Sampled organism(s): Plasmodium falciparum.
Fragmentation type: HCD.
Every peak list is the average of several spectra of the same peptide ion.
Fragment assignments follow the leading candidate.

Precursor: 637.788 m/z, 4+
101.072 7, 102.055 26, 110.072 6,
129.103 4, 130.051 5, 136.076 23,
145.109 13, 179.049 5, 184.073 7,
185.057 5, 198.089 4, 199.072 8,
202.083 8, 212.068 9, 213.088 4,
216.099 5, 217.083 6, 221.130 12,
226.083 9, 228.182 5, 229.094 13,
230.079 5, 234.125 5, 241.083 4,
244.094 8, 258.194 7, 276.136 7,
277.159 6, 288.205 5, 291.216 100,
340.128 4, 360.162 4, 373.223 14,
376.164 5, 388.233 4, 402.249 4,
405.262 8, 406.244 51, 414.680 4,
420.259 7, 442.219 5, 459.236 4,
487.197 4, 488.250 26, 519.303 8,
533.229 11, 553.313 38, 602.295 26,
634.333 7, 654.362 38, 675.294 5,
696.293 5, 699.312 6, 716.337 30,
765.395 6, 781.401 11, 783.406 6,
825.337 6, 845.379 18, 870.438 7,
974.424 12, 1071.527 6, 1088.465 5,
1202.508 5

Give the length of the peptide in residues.
19 amino acid residues.

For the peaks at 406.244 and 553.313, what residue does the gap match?
Between the peaks lies a gap of 147.069, matching phenylalanine (F), for which the residue mass is 147.068.

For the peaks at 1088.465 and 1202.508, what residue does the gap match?
Observed 114.043, residue mass 114.043, matched to asparagine (N).

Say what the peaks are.
m/z 101.072: immonium Q
m/z 102.055: immonium E
m/z 145.109: whole tag
m/z 184.073: SN-H2O internal
m/z 198.089: QS-H2O internal
m/z 199.072: SE-H2O internal
m/z 202.083: SN internal
m/z 216.099: QS internal
m/z 217.083: SE internal
m/z 226.083: NE-H2O internal
m/z 229.094: NN internal
m/z 230.079: DN internal
m/z 244.094: NE internal
m/z 258.194: b1
m/z 276.136: FQ internal
m/z 277.159: y3^2
m/z 291.216: y1
m/z 373.223: b2
m/z 376.164: NNF internal
m/z 388.233: y2-H2O
m/z 406.244: y2
m/z 488.250: b3
m/z 553.313: y3
m/z 602.295: b4
m/z 654.362: y4
m/z 699.312: b5-NH3
m/z 716.337: b5
m/z 765.395: y5-H2O
m/z 783.406: y5
m/z 845.379: b6
m/z 870.438: y6
m/z 974.424: b7
m/z 1088.465: b8
m/z 1202.508: b9

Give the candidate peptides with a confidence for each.
[+144.1021]-LDDNNEENNFQSNSETFDK[+144.1021]
Confidence: 99%

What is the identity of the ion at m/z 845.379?
The signal at m/z 845.379 corresponds to b6, namely the first 6 residues (LDDNNE), charge 1+.

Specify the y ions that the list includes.
y1, y2, y3, y4, y5 and y6.

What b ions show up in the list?
b1, b2, b3, b4, b5, b6, b7, b8 and b9.